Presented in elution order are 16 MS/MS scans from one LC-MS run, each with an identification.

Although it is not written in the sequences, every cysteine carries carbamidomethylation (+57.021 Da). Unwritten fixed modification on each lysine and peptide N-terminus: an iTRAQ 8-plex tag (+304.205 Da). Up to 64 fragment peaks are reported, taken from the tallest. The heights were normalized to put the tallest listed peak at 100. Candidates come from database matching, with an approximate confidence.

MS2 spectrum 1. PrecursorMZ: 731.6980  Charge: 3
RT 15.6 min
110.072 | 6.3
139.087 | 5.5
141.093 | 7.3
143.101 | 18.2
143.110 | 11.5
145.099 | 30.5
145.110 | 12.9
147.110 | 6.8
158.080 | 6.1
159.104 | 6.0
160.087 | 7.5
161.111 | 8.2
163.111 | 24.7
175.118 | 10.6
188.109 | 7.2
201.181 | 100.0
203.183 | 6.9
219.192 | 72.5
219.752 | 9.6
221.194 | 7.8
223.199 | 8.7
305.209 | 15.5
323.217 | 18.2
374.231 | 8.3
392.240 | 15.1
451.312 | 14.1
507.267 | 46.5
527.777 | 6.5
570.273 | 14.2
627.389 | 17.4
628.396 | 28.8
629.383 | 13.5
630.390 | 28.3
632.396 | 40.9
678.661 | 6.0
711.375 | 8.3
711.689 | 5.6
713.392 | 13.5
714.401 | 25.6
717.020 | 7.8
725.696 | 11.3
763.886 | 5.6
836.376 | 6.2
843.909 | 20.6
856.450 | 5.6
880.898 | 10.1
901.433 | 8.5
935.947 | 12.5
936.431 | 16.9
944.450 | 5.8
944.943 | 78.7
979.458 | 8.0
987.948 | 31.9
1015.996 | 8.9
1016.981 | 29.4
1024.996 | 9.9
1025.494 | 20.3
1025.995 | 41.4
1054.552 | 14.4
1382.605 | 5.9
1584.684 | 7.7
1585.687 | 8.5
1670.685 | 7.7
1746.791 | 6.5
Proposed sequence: SDCSAGTRPTGTSCK [90%]
Cleavages seen: 6 of 14 | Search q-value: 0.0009 | Organism: Penaeus vannamei | Order taken from the database: S4-R8, P9-T10, G11-C14
Assignments:
507.27: b_2
843.91: y_13²⁺
305.21: intact tag
392.24: b_1
1054.55: y_7
570.27: b_8²⁺
451.31: y_1
725.70: precursor-H2O³⁺
901.43: y_14²⁺
711.38: y_11-H2O²⁺
527.78: y_7²⁺
763.89: y_12²⁺
856.45: y_5

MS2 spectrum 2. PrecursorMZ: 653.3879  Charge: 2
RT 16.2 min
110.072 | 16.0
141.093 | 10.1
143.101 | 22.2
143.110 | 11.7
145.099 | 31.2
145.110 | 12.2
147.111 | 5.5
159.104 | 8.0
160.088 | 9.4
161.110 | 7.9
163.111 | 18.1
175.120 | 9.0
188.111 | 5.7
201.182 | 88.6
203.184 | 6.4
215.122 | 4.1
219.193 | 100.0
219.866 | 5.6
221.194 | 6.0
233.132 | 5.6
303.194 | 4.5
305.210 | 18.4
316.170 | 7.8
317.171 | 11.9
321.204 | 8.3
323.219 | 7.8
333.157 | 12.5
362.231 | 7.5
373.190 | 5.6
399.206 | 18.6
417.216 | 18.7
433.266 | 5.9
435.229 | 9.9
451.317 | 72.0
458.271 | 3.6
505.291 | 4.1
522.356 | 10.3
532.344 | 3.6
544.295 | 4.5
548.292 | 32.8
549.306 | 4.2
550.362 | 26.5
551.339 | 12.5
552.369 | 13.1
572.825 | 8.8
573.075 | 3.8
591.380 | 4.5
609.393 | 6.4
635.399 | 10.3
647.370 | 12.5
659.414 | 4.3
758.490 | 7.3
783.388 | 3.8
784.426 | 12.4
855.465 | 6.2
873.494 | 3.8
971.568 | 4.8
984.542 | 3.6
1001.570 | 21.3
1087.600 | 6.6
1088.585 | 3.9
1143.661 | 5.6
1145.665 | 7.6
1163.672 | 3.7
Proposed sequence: GADVHAK [99%]
Cleavages seen: 6 of 6 | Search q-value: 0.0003 | Order taken from the database: none
Assignments:
451.32: y_1
548.29: b_3
305.21: intact tag
110.07: immonium H
647.37: b_4
784.43: b_5
522.36: y_2
362.23: b_1
758.49: y_4
855.47: b_6
433.27: b_2
659.41: y_3
873.49: y_5

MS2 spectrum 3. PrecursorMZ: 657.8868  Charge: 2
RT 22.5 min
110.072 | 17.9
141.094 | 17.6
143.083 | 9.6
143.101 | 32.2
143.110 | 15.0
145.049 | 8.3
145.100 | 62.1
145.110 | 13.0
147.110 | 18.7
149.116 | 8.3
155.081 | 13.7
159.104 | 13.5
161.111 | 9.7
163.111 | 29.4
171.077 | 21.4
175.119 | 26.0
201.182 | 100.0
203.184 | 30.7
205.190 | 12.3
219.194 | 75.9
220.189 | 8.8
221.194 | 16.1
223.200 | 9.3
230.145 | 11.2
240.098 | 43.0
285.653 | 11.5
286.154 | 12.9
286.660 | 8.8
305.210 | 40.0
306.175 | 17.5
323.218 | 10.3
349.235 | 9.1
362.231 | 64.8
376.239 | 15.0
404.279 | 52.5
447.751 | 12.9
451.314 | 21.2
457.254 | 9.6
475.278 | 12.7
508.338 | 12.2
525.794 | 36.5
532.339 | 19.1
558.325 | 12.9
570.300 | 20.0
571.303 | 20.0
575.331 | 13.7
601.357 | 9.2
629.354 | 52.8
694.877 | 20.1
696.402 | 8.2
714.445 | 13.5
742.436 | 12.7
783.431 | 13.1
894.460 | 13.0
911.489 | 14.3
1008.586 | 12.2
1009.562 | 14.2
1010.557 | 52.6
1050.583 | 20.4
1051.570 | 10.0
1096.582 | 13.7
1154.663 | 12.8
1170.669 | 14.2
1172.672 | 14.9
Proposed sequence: VQSGMGK [90%]
Cleavages seen: 5 of 6 | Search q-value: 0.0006 | Organism: Penaeus vannamei | Order taken from the database: G4-M5
Assignments:
404.28: b_1
305.21: intact tag
451.31: y_1
532.34: b_2
911.49: y_6
783.43: y_5
894.46: y_6-NH3
508.34: y_2
601.36: b_3-H2O
696.40: y_4

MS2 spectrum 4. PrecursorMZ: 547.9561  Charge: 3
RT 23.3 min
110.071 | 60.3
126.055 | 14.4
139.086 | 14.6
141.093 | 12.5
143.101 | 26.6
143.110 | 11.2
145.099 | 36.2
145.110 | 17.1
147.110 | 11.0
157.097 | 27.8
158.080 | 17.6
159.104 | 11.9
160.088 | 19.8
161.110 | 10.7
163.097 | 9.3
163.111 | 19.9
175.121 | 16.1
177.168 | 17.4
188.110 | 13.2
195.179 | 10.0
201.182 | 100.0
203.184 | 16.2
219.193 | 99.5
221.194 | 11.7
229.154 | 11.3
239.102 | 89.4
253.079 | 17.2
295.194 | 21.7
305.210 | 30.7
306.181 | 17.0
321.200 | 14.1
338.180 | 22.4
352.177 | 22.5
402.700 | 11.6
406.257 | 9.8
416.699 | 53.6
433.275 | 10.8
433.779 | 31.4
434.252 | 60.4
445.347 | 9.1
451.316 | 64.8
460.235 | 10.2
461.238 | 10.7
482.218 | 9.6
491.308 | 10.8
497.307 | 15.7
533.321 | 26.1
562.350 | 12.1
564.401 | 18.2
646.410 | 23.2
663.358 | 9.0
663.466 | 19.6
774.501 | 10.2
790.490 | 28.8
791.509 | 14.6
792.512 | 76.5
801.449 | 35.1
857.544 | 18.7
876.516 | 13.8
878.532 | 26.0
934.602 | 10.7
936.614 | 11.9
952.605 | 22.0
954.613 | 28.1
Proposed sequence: TCHEMLDK [90%]
Cleavages seen: 5 of 7 | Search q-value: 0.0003 | Organism: Penaeus vannamei | Order taken from the database: C2-H3, L6-D7
Assignments:
451.32: y_1
110.07: immonium H
416.70: b_4²⁺
305.21: intact tag
352.18: b_3²⁺
406.26: b_1
482.22: b_5²⁺

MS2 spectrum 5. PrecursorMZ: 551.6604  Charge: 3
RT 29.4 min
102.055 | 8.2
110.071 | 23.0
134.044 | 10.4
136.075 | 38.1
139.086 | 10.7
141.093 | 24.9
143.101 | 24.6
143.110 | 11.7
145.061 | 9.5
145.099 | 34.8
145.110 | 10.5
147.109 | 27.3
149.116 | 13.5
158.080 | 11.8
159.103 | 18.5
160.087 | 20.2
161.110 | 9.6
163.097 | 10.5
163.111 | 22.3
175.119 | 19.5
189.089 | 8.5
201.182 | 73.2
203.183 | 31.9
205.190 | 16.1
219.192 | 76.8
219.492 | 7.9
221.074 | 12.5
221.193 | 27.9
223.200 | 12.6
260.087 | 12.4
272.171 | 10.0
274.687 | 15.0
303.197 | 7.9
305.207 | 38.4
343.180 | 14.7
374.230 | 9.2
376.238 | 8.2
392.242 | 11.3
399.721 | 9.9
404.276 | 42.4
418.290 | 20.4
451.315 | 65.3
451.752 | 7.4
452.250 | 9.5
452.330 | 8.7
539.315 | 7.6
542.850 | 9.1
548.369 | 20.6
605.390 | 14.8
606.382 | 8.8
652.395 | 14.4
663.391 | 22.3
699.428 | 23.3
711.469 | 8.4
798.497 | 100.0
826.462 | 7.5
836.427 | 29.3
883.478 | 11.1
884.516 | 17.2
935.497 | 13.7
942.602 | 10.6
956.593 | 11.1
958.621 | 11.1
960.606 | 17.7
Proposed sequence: ATTEEVIGPK [90%]
Cleavages seen: 5 of 9 | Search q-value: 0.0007 | Organism: Penaeus vannamei | Order taken from the database: A1-E5
Assignments:
451.32: y_1
836.43: b_5
548.37: y_2
274.69: y_2²⁺
605.39: y_3
935.50: b_6
102.06: immonium E
303.20: y_3²⁺

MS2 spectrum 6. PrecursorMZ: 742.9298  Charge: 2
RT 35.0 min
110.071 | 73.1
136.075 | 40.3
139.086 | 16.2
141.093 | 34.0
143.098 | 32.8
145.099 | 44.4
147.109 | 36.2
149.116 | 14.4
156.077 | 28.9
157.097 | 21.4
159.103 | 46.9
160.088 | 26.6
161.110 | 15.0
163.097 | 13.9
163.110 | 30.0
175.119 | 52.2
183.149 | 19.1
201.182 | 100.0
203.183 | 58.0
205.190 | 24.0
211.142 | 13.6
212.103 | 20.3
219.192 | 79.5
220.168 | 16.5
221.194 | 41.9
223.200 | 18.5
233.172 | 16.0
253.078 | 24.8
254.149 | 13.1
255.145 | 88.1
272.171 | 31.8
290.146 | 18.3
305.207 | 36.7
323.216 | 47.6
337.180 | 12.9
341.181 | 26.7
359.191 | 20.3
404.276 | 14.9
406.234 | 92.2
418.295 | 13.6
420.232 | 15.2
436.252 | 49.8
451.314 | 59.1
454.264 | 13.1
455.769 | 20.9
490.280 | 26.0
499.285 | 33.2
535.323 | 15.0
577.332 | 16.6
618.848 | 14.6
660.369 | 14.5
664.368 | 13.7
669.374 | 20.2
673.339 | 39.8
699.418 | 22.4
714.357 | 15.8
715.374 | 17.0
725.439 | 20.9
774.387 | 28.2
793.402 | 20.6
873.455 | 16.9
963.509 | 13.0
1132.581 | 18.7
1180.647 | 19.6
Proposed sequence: MVEEVAAK [90%]
Cleavages seen: 6 of 7 | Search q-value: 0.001 | Organism: Penaeus vannamei | Order taken from the database: V5-A6
Assignments:
451.31: y_1
436.25: b_1
793.40: b_4
535.32: b_2
664.37: b_3
963.51: b_6

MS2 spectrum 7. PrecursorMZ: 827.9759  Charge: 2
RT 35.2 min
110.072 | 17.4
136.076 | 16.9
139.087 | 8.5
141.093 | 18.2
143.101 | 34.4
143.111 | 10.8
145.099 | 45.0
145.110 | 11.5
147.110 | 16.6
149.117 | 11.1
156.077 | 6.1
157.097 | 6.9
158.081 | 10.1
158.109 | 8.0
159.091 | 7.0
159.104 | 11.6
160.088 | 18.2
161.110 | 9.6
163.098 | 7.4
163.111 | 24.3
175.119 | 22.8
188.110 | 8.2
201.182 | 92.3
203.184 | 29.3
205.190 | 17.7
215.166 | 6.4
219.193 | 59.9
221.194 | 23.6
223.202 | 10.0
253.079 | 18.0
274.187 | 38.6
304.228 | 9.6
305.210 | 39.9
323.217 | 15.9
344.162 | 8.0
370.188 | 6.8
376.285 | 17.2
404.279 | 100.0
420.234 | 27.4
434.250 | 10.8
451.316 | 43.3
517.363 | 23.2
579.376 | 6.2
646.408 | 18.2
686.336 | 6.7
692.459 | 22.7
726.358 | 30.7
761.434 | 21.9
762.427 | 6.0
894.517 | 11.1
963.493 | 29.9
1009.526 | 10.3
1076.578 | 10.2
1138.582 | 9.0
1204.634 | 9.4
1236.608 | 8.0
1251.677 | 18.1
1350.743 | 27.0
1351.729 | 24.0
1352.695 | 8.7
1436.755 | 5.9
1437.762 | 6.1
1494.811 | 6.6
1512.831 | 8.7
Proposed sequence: VLEDSDLQK [99%]
Cleavages seen: 7 of 8 | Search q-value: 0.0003 | Order taken from the database: S5-D6
Assignments:
404.28: b_1
451.32: y_1
305.21: intact tag
963.49: b_6
517.36: b_2
692.46: y_3
761.43: b_4
646.41: b_3
1251.68: y_8
376.29: a_1
894.52: y_5
1076.58: b_7
1204.63: b_8
1138.58: y_7
579.38: y_2

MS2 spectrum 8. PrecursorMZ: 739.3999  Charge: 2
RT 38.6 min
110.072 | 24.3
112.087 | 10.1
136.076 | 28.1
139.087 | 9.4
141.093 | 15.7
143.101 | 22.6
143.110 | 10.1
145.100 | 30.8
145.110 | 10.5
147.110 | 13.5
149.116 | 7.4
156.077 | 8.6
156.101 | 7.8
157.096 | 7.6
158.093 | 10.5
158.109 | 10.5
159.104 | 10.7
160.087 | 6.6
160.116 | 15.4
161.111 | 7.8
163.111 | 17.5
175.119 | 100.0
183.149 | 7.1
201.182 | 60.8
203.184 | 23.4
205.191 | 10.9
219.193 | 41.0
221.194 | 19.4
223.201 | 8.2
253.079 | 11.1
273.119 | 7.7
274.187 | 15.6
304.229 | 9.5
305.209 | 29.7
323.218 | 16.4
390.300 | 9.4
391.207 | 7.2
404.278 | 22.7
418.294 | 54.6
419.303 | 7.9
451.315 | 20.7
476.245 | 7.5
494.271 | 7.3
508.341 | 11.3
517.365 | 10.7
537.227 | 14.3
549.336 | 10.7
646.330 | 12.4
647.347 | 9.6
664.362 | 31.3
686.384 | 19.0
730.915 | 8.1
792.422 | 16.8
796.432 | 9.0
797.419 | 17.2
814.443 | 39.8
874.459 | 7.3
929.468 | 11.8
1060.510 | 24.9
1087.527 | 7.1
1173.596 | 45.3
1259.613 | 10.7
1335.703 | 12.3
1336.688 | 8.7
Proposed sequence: LMDQPISVDR [99%]
Cleavages seen: 6 of 9 | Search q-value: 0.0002 | Organism: Penaeus vannamei | Order taken from the database: P5-I6, S7-D9
Assignments:
175.12: y_1
418.29: b_1
814.44: y_7
664.36: b_3
1060.51: y_9
686.38: y_6
797.42: y_7-NH3
792.42: b_4
929.47: y_8
549.34: b_2
158.09: y_1-NH3
112.09: immonium R-NH3
390.30: a_1
796.43: y_7-H2O
273.12: y_2-NH3
476.25: y_4

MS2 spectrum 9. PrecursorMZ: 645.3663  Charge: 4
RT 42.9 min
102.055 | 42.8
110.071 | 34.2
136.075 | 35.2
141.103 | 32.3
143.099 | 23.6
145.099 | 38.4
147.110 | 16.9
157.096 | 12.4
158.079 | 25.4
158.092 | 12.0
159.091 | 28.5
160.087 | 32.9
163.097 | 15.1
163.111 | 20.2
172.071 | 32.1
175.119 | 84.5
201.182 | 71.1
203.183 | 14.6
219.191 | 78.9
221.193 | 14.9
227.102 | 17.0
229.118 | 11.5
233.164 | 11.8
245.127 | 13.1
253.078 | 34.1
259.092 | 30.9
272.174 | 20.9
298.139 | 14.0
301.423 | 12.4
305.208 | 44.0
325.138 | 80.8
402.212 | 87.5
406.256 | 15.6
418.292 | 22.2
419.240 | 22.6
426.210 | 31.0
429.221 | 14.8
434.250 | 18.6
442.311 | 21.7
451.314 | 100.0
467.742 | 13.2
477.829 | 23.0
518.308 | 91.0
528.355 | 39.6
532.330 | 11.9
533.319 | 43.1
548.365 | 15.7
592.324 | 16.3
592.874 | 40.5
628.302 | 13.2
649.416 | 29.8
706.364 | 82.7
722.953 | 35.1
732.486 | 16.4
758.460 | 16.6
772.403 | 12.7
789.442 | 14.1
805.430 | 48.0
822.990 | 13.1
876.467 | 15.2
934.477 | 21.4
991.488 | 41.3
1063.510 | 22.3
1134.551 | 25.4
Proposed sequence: TGENVEEAFLETAKK [99%]
Cleavages seen: 13 of 14 | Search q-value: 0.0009 | Organism: Penaeus vannamei | Order taken from the database: G2-E3
Assignments:
451.31: y_1
706.36: b_4
805.43: b_5
102.06: immonium E
592.87: y_5²⁺
528.36: y_4²⁺
722.95: y_7²⁺
649.42: y_6²⁺
1134.55: b_8
477.83: y_3²⁺
1063.51: b_7
442.31: y_2²⁺
934.48: b_6
758.46: y_8²⁺
592.32: b_3
406.26: b_1
822.99: y_9²⁺

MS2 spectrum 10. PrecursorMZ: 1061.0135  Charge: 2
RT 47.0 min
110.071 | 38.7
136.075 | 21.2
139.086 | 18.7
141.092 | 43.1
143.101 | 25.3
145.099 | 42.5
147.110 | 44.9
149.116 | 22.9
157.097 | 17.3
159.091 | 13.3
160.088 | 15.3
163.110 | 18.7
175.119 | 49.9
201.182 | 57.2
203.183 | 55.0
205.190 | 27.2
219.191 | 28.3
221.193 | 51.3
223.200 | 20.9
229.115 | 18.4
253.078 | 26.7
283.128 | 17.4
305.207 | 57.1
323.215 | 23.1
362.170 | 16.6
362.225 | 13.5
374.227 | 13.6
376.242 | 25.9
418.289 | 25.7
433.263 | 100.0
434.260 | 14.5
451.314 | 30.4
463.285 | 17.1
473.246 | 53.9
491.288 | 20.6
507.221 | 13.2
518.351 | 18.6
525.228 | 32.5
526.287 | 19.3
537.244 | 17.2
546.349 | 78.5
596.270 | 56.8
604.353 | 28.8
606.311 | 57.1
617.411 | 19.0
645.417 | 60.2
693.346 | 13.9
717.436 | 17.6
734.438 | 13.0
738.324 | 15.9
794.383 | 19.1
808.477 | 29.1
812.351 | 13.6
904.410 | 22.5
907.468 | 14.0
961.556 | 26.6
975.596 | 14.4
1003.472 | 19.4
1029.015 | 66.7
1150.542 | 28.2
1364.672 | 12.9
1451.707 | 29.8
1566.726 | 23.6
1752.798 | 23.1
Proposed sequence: WDSTLFVTGSADQSM[Oxidation]R [90%]
Cleavages seen: 7 of 15 | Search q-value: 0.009 | Order taken from the database: F6-D12, Q13-M15
Assignments:
606.31: b_2
473.25: y_4-CH4SO
175.12: y_1
525.23: y_10-H2O²⁺
1451.71: b_11-H2O
1150.54: y_11-CH4SO
1566.73: y_15-CH4SO
904.41: y_9-CH4SO
491.29: b_1
1003.47: y_10-CH4SO
794.38: b_4
537.24: y_4
463.29: a_1
907.47: b_5
693.35: b_3
159.09: immonium W
1364.67: y_13-CH4SO

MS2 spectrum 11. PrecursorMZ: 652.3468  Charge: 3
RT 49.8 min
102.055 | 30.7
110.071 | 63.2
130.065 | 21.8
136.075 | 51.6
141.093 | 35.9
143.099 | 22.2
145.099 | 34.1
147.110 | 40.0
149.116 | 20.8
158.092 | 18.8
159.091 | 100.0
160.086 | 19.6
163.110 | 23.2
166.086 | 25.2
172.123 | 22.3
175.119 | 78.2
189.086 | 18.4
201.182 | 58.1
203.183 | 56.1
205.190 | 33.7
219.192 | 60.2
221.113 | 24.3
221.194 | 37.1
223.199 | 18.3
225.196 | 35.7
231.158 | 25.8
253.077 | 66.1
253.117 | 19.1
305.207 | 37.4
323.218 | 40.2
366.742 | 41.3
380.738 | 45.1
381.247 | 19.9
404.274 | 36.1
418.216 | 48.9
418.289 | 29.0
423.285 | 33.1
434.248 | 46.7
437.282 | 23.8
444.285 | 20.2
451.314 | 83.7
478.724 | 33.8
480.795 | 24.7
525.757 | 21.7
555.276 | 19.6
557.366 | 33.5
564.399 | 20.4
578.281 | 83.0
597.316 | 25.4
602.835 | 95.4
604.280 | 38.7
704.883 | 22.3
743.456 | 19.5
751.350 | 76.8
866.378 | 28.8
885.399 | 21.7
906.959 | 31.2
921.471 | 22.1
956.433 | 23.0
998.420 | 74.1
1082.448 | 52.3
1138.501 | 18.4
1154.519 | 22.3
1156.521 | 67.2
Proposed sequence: RLWISEDFGEGWR [90%]
Cleavages seen: 10 of 12 | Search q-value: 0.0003 | Organism: Penaeus vannamei | Order taken from the database: L2-W3, G11-W12
Assignments:
159.09: immonium W
602.84: b_7²⁺
175.12: y_1
751.35: y_6
1082.45: y_9
418.22: y_3
380.74: b_3²⁺
604.28: y_5
557.37: b_2-NH3
102.06: immonium E
866.38: y_7
231.16: b_1²⁺
480.80: b_5²⁺
437.28: b_4²⁺
704.88: b_9²⁺
743.46: b_3-NH3
158.09: y_1-NH3

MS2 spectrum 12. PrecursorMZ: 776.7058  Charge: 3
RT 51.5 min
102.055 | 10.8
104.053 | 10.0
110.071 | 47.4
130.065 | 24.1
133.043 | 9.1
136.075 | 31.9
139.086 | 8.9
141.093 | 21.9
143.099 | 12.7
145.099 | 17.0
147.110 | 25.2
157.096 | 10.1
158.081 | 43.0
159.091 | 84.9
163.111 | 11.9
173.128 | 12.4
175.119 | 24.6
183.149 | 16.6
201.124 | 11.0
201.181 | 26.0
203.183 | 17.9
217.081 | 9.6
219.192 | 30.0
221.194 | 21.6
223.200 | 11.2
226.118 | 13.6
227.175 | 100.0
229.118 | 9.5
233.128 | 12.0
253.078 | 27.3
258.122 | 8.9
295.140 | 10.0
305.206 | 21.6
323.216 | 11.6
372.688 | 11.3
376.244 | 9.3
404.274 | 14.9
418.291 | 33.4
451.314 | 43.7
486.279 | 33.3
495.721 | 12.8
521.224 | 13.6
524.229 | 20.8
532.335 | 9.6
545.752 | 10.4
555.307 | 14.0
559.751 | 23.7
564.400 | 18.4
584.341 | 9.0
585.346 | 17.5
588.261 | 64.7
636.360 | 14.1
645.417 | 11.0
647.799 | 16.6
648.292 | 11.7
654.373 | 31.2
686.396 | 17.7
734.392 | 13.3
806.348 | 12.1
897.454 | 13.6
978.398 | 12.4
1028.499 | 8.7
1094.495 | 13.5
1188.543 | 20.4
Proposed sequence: YSVPQCTPLGDLGDWCR [90%]
Cleavages seen: 7 of 16 | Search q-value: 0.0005 | Order taken from the database: Y1-S2, P4-T7, P8-L9, G10-D11, L12-D14, W15-C16
Assignments:
159.09: immonium W
136.08: immonium Y
654.37: b_3
175.12: y_1
1188.54: y_10
636.36: b_3-H2O
555.31: b_2
521.22: y_3
978.40: y_8
806.35: y_6
133.04: immonium C(cam)

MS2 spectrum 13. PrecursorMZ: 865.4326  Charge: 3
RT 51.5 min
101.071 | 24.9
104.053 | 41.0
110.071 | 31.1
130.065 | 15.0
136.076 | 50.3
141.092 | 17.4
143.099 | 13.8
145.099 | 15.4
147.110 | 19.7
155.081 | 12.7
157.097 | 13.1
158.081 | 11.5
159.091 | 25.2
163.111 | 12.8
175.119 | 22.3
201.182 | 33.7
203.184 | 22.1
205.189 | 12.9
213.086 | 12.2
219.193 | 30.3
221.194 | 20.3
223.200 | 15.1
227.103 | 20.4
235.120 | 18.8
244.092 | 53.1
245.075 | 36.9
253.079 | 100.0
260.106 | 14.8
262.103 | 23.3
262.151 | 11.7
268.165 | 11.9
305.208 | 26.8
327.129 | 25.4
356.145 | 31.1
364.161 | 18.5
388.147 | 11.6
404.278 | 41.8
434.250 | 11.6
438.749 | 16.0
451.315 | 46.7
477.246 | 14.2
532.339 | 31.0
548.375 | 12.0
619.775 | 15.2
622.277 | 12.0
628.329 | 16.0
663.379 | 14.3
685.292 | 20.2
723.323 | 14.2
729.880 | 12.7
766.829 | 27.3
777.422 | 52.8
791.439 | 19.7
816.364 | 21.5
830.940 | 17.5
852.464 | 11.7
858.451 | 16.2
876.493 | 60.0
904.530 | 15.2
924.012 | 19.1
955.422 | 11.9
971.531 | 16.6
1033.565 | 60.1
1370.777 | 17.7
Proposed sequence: VQMNVPGILNPHEIPEEMQD [90%]
Cleavages seen: 8 of 19 | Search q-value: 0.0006 | Organism: Penaeus vannamei | Order taken from the database: P6-N10, P11-I14, P15-M18, Q19-D20
Assignments:
876.49: b_5
244.09: y_2-H2O
777.42: b_4
404.28: b_1
104.05: immonium M
245.08: y_2-NH3
110.07: immonium H
356.15: int(PEE)
532.34: b_2
101.07: immonium Q
262.10: y_2
924.01: b_14²⁺
364.16: int(PHE)
1370.78: b_10
663.38: b_3
477.25: int(PHEI)
268.17: int(PGI)

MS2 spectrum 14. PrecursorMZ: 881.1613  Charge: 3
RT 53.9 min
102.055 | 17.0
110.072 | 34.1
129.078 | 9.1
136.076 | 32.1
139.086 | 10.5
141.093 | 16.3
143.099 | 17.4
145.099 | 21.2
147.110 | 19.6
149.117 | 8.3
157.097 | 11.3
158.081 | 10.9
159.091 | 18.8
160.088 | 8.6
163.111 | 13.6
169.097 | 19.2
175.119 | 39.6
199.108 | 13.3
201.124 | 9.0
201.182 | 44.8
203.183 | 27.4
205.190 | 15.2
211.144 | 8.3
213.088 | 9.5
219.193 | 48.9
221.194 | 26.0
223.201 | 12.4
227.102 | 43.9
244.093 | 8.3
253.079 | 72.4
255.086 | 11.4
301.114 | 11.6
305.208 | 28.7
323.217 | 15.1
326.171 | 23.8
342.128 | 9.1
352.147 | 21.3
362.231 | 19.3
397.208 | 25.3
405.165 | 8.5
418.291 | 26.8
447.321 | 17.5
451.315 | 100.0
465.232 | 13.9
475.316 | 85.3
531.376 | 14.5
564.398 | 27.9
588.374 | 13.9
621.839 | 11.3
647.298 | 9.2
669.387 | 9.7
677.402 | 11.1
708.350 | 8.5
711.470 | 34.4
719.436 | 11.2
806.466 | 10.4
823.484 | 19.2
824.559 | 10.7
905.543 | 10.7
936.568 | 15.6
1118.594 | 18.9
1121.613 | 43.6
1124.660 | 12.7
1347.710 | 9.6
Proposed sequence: GIPFSVTDPEVAGQDIFIK [99%]
Cleavages seen: 12 of 18 | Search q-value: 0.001 | Organism: Penaeus vannamei | Order taken from the database: P3-F4, T7-D8, P9-E10, V11-A12, G13-D15
Assignments:
451.32: y_1
475.32: b_2
1121.61: b_8
711.47: y_3
564.40: y_2
397.21: int(PEVA)
326.17: int(PEV)
362.23: b_1
447.32: a_2
102.06: immonium E
1124.66: y_7
301.11: int(GQD)
719.44: b_4
905.54: b_6
824.56: y_4
806.47: b_5
1347.71: b_10
647.30: int(PFSVTD)
342.13: int(DPE)

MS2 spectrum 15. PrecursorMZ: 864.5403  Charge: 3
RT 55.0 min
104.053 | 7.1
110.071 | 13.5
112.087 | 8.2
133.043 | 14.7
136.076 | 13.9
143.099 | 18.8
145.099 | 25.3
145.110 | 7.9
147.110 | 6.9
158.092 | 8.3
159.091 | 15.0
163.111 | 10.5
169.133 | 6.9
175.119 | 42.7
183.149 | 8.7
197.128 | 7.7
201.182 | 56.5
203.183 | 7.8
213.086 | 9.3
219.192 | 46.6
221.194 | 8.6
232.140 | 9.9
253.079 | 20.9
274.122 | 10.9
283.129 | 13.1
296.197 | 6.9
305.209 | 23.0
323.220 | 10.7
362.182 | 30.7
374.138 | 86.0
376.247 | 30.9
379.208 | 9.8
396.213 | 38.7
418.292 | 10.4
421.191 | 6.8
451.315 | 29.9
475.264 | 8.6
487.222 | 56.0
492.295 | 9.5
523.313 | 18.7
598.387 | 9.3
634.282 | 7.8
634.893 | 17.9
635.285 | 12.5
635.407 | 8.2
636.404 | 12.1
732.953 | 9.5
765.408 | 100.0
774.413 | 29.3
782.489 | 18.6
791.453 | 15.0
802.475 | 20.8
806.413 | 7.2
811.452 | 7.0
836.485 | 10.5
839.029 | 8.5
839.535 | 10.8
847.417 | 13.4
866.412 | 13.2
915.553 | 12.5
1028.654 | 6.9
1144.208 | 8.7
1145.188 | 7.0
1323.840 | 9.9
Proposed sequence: AFIAEKPVVIIGFFK [99%]
Cleavages seen: 11 of 14 | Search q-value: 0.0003 | Order taken from the database: A4-E5, P7-V8, G12-F13
Assignments:
376.25: b_1
451.32: y_1
305.21: intact tag
802.48: y_4
523.31: b_2
782.49: b_9²⁺
634.89: b_6²⁺
915.55: y_5
636.40: b_3
839.54: b_10²⁺ isotope
836.49: b_5
1323.84: y_9
732.95: b_8²⁺
598.39: y_2
839.03: b_10²⁺
1028.65: y_6

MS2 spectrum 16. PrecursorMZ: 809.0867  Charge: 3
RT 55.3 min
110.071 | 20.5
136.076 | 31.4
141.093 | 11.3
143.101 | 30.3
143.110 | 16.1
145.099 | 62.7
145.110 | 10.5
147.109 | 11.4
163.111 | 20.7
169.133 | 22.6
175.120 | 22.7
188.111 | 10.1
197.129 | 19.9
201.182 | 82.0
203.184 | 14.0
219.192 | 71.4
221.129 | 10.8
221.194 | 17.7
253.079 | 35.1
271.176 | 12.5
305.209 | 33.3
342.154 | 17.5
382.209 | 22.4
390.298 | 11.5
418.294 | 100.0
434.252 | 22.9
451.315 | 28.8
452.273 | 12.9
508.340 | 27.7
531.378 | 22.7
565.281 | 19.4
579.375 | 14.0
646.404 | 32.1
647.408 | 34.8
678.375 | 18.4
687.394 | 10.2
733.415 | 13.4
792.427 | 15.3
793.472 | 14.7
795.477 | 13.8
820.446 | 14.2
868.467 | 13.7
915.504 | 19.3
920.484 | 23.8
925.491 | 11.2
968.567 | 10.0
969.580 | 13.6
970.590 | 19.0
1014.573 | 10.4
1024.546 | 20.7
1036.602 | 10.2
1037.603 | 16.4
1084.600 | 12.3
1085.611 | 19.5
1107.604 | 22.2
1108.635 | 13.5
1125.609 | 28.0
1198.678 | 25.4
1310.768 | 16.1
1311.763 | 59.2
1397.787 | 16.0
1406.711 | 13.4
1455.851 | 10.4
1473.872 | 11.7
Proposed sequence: EMLNQVGGYDVVENWLVR [90%]
Cleavages seen: 9 of 17 | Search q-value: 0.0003 | Organism: Penaeus vannamei | Order taken from the database: M2-L3, G7-D10, V12-E13, N14-V17
Assignments:
136.08: immonium Y
920.48: b_5
434.25: b_1
175.12: y_1
915.50: y_7
678.38: b_3
792.43: b_4
1406.71: y_12
1014.57: y_8
687.39: y_5

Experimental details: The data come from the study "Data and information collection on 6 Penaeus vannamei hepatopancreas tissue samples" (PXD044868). Sample organism: Penaeus vannamei. Recorded for this sample: material: hepatopancreas; treatment: white spot syndrome virus infection; time: 12 h post infection. Proteins were subjected to digestion with trypsin. These spectra were measured on Q Exactive HF.